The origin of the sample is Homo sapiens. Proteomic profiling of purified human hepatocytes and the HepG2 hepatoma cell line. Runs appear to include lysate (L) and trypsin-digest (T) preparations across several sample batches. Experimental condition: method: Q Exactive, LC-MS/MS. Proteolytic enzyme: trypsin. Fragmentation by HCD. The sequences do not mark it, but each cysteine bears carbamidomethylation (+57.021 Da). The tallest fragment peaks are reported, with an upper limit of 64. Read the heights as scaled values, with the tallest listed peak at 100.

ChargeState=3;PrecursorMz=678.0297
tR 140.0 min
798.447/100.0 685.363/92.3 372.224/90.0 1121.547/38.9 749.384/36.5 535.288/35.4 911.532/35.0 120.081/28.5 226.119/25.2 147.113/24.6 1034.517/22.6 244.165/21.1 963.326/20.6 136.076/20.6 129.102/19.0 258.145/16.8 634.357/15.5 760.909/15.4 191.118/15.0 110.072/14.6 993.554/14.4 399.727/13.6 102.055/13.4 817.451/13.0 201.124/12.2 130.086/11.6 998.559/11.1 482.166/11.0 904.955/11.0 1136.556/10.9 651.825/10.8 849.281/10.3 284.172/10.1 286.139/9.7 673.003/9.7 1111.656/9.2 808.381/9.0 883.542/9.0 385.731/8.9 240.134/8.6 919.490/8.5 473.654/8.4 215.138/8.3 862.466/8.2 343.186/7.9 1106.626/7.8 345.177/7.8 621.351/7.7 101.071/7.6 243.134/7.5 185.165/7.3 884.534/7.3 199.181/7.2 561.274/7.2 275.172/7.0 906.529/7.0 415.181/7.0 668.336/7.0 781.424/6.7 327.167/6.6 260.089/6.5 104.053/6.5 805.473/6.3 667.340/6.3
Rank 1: QRITADLLSN[Deamidated]GIDVYPQK
Estimated confidence: near certain
Chemical formula: C89H146N24O30 | Theoretical neutral mass: 2031.0637 Da | Precursor mass error: +1.8 ppm | Explained intensity: 67% | Backbone bonds with an ion: 12 of 17 | Species: Homo sapiens | Measured neutral mass: 2031.067 Da
Matched peaks: 101.071 is a1 | 129.102 is y1-H2O | 130.086 is y1-NH3 | 136.076 is immonium Y | 147.113 is y1 | 191.118 is b3-NH3++ | 201.124 is int(LS) | 215.138 is int(IT) | 226.119 is int(PQ) | 258.145 is y2-NH3 | 260.089 is int(SN[Deamidated]G) | 275.172 is y2 | 286.139 is int(N[Deamidated]GI) | 343.186 is b6++ | 372.224 is y3 | 399.727 is b7++ | 535.288 is y4 | 561.274 is y10++ | 634.357 is y5 | 668.336 is b6-NH3 | 685.363 is b6 | 749.384 is y6 | 781.424 is b7-NH3 | 798.447 is b7 | 862.466 is y7 | 883.542 is a8 | 911.532 is b8 | 919.490 is y8 | 998.559 is b9 | 1034.517 is y9 | 1121.547 is y10